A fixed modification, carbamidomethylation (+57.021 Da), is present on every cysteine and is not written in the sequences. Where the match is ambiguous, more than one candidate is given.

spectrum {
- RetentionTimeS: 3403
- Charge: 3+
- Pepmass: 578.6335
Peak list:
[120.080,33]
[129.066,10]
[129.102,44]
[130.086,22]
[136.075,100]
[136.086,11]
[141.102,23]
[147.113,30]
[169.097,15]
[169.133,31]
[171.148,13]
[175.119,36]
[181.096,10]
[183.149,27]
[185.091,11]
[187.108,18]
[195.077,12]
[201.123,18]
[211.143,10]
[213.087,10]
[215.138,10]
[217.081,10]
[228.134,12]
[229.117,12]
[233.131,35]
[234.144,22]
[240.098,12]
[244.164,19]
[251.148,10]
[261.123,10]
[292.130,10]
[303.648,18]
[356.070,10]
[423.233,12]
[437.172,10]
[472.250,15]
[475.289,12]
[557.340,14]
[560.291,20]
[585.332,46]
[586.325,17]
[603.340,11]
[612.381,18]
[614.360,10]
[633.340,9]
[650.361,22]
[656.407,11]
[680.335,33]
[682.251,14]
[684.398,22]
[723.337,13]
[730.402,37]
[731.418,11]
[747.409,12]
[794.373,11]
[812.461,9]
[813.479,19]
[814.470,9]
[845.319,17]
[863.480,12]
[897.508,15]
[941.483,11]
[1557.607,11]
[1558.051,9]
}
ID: SRDLLVQQASQ(deam)CLSK
Probability: 0.95
PTMs: deamidation on Q11
Monoisotopic mass: 1732.8778 Da
Error: +0.5 ppm
Explained intensity: 22%
Cleavages seen: 8 of 14
Organism: Homo sapiens
Observed mass: 1732.879 Da
Residues whose order the peaks leave open: S1-L4, S10-L13
Peak assignments: y1 (147.113), y2 (234.144), y6 (723.337), y7 (794.373), b4 (472.250), b5 (585.332), b6 (684.398), b7 (812.461), y1-H2O (129.102), y1-NH3 (130.086), a5 (557.340), a6 (656.407)

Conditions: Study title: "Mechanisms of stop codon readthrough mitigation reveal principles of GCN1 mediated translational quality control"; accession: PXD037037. Species listed for the study: Caenorhabditis elegans and Homo sapiens. Cleavage enzyme: trypsin. Run on Q Exactive HF, fragmented with HCD.